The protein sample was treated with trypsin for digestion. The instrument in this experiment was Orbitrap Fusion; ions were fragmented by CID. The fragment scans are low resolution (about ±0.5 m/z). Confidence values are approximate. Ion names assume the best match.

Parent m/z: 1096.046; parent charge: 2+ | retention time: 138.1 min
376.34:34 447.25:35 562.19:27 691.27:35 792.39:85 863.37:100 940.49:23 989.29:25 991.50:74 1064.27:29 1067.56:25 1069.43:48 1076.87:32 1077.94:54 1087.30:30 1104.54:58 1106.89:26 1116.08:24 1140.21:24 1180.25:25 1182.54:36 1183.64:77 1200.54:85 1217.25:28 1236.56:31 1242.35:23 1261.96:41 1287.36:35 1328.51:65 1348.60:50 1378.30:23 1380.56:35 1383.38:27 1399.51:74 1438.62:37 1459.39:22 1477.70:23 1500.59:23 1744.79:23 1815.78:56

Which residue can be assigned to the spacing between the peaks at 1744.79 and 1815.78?
The gap comes to 70.99. The residue that fits is alanine (A), residue mass 71.04.

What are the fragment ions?
y6+ 863.37, y5+ 792.39, b10+ 1200.54, b12+ 1399.51, y7+ 991.50, b11+ 1328.51, y8+ 1104.54, b16+ 1815.78, y10+ 1348.60, b9-H2O+ 1069.43, b10-H2O+ 1182.54, y4+ 691.27, y2+ 447.25, y1+ 376.34, y3+ 562.19, b15+ 1744.79, y11+ 1477.70, b13+ 1500.59, b8-H2O+ 940.49

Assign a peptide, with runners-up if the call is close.
TQLEELEDELQATEDAK(tmt) (almost certain, 99%)

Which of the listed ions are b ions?
b10, b11, b12, b13, b15 and b16.

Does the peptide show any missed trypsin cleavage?
The peptide contains none.